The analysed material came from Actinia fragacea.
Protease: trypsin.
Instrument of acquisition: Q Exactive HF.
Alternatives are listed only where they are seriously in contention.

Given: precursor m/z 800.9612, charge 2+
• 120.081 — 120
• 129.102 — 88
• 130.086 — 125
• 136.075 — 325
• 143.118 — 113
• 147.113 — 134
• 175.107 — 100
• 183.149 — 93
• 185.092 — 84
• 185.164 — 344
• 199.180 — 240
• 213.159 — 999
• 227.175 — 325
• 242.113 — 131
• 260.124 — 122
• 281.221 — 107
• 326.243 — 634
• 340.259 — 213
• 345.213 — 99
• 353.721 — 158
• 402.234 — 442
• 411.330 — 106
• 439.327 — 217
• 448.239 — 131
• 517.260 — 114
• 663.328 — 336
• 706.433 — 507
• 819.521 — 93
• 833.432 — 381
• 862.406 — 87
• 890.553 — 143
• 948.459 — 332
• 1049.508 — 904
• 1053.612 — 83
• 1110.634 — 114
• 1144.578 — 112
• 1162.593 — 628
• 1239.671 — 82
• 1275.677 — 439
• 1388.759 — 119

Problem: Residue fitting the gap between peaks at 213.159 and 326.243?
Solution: The residue matching the gap of 113.084 is leucine or isoleucine (L/I), residue mass 113.084.

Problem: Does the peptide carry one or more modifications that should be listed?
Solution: No, none.

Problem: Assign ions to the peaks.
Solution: 147.113 = y1, 448.239 = y4, 663.328 = y6, 833.432 = y8, 948.459 = y9, 1049.508 = y10, 1162.593 = y11, 1275.677 = y12, 1388.759 = y13, 213.159 = b2, 326.243 = b3, 439.327 = b4, 129.102 = y1-H2O, 130.086 = y1-NH3, 1144.578 = y11-H2O, 185.164 = a2, 411.330 = a4, 199.180 = int(LI-CO), 227.175 = int(LI), 340.259 = int(LIL)

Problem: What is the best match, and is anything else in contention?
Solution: VLILLTDGISQDSVK
Confidence in the match: 0.99